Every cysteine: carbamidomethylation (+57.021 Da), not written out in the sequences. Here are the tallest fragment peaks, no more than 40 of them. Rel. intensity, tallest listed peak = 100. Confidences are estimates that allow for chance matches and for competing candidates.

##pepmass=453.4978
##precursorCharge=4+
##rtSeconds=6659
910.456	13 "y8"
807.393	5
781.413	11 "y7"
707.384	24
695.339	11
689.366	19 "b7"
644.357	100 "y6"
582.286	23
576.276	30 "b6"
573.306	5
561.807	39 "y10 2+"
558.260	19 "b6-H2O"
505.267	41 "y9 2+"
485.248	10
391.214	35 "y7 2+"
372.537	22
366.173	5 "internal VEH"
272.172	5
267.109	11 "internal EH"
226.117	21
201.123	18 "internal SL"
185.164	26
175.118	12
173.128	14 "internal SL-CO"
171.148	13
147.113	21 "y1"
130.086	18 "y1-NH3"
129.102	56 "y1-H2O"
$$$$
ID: KGMATSLLVEHPLTGEK (confidence 90%)
Formula: C79H135N21O25S | Explained intensity: 72% | Protein match: Leucine--tRNA ligase (leuS, Q88DN1) | Location: 305-321 | Measured neutral mass: 1809.962 Da | Residues the ladder does not order: K1-S6, P12-E16

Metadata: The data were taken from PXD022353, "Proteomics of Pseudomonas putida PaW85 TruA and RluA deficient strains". Organism of origin: Pseudomonas putida KT2440. Recorded for this sample: strain: PaW85 (KT2440 isogenic); material: whole cells; genotype: rluA deletion; medium: M9 glucose + casamino acids; time: mid-log phase. Digest: trypsin. Acquisition was done on LTQ Orbitrap XL.